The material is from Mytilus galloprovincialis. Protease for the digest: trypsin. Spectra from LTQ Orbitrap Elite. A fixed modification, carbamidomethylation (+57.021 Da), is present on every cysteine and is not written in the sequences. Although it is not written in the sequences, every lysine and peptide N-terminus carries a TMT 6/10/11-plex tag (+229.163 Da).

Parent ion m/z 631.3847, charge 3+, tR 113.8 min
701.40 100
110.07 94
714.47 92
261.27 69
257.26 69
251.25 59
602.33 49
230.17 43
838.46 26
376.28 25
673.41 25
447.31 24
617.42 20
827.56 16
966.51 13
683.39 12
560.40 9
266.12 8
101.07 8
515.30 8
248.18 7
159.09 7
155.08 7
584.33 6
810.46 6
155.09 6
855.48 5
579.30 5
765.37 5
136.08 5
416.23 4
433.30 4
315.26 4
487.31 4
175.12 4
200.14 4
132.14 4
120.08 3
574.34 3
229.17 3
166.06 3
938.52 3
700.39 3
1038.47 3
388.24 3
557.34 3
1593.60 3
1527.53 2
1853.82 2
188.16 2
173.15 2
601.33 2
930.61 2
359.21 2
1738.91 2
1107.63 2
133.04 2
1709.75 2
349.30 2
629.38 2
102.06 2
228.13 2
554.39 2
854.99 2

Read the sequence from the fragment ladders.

The neutral mass calculated from the precursor m/z 631.3847 and charge 3+ is 1891.132 Da.

y ladder, starting at 19.018 for water plus a proton, read from the C-terminus:
y1 376.28: +357.26 = K(+229.16)
y2 447.31: +71.03 = A
y3 560.40: +113.09 = L/I
y4 617.42: +57.02 = G
y5 714.47: +97.05 = P
y6 827.56: +113.09 = L/I
Difference between MH+ and the last y ion: 1064.58 = a gap (residues unknown)

b series, read from the N-terminus, starting from a proton (1.007):
b1 359.21: +358.20 = E with the terminal +229.16
b2 416.23: +57.02 = G
b3 515.30: +99.07 = V
b4 602.33: +87.03 = S
b5 701.40: +99.07 = V
b6 838.46: +137.06 = H

The complement of y 827.56 lies 227.13 from b 838.46: a gap consistent with A + R, or L/I + N, or Q + V

From these steps alone: EGVSVH{227.13}LPGLAK. Mass does not tell L from I, so L stands for either.

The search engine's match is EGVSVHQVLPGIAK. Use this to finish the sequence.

227.13 = QV (calculated 227.127)
The peptide's calculated mass is 1891.130 Da.

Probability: 99%
Ions assigned: 701.40 = b5, 110.07 = imm. H, 714.47 = y5, 602.33 = b4, 230.17 = cleaved tag, 838.46 = b6, 376.28 = y1, 673.41 = a5, 447.31 = y2, 617.42 = y4, 827.56 = y6, 683.39 = b5-H2O, 560.40 = y3, 266.12 = internal HQ, 101.07 = imm. Q, 515.30 = b3, 155.08 = internal PG, 584.33 = b4-H2O, 810.46 = a6, 416.23 = b2, 487.31 = a3, 200.14 = internal QV-CO, 574.34 = a4, 388.24 = a2, 359.21 = b1, 102.06 = imm. E, 228.13 = internal QV